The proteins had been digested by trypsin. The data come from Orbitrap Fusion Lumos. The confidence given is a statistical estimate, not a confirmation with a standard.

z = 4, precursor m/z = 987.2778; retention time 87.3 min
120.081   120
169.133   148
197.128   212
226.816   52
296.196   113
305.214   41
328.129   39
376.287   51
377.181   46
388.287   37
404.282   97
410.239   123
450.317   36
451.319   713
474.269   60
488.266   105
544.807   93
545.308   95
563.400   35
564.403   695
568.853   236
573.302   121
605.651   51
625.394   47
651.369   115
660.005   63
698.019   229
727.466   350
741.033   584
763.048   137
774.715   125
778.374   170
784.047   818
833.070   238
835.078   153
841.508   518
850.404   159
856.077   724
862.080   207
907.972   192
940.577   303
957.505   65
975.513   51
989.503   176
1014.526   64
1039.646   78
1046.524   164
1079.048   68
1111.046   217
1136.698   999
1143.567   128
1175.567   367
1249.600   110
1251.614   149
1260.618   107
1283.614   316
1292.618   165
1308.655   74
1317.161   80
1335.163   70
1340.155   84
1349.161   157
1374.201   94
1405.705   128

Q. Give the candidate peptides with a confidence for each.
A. {"(tmtpro)-VM(ox)VTSHLGRPTEGEYNEEFSLLPVVNYLK(tmtpro)": "99%"}

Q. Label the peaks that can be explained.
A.
mz,ion
120.081,F immonium
169.133,int. PV-CO
197.128,int. PV
296.196,int. PVV
305.214,tag ion
376.287,a(1)
377.181,int. VNY
404.282,b(1)
410.239,int. PVVN
451.319,y(1)
488.266,b(6)(2+)
544.807,b(7)(2+)
545.308,b(7)(2+)+i
564.403,y(2)
568.853,y(7)(2+)
573.302,int. PVVNY
605.651,b(14)(3+)
625.394,y(8)(2+)
651.369,b(9)(2+)
660.005,b(15)(3+)
698.019,b(16)(3+)
727.466,y(3)
741.033,b(17)(3+)
784.047,b(18)(3+)
833.070,b(19)(3+)
841.508,y(4)
862.080,b(20)(3+)
907.972,b(14)(2+)
940.577,y(5)
957.505,b(6)-H2O
989.503,b(15)(2+)
1039.646,y(6)
1046.524,b(16)(2+)
1111.046,b(17)(2+)
1136.698,y(7)
1175.567,b(18)(2+)
1283.614,b(20)-H2O(2+)
1292.618,b(20)(2+)
1340.155,b(21)-H2O(2+)
1349.161,b(21)(2+)
1405.705,b(22)(2+)

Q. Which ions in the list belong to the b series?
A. b1, b6, b7, b9, b14, b15, b16, b17, b18, b19, b20, b21 and b22.